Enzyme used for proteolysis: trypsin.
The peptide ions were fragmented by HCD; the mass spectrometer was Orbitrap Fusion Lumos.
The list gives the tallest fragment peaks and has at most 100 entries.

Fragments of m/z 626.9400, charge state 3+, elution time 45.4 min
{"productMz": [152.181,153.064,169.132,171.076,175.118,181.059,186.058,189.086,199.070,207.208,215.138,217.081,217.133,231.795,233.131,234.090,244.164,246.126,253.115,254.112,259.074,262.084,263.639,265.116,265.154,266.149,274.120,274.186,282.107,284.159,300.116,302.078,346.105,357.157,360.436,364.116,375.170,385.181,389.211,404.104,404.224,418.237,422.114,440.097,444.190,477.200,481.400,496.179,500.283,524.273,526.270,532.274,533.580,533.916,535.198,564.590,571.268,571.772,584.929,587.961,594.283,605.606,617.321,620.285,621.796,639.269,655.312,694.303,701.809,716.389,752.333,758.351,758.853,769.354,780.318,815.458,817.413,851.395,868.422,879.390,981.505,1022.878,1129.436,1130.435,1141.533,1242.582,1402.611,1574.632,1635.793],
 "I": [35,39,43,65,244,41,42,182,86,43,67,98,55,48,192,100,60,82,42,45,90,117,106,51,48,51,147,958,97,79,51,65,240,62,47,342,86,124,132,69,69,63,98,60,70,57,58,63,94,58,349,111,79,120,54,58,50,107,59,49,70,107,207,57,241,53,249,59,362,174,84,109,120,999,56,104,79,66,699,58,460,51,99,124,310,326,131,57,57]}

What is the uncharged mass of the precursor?
Multiplying (m/z − 1.00728) by 3 gives a neutral mass of 1877.798 Da.

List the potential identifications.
{"DTM(ox)LC(cam)TC(cam)LVNEHDVR": "99%"}

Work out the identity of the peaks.
- y1, 175.12
- y2, 274.19
- y3, 389.21
- y4, 526.27
- y4^2, 263.64
- y5, 655.31
- y6, 769.35
- y6^2, 385.18
- y7, 868.42
- y8, 981.51
- y9, 1141.53
- y9^2, 571.27
- y10, 1242.58
- y10^2, 621.80
- y11, 1402.61
- y11^2, 701.81
- y12^2, 758.35
- b2, 217.08
- b3, 364.12
- b4, 477.20
- y6-NH3, 752.33
- y7-NH3, 851.40
- b2-H2O, 199.07
- b3-CH4SO, 300.12
- b3-H2O, 346.11
- a2, 189.09
- precursor-CH4SO^3, 605.61
- internal-C(cam)T-CO, 234.09
- internal-LC(cam)-CO, 246.13
- internal-C(cam)T, 262.08
- internal-LC(cam), 274.12
- internal-LC(cam)T-H2O, 357.16
- internal-LC(cam)T, 375.17
- internal-C(cam)TC(cam)-H2O, 404.10
- internal-C(cam)TC(cam), 422.11
- internal-NEHD, 496.18
- internal-LC(cam)TC(cam), 535.20
- y12^2+i, 758.85

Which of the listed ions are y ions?
y1, y2, y3, y4, y5, y6, y7, y8, y9, y10, y11 and y12.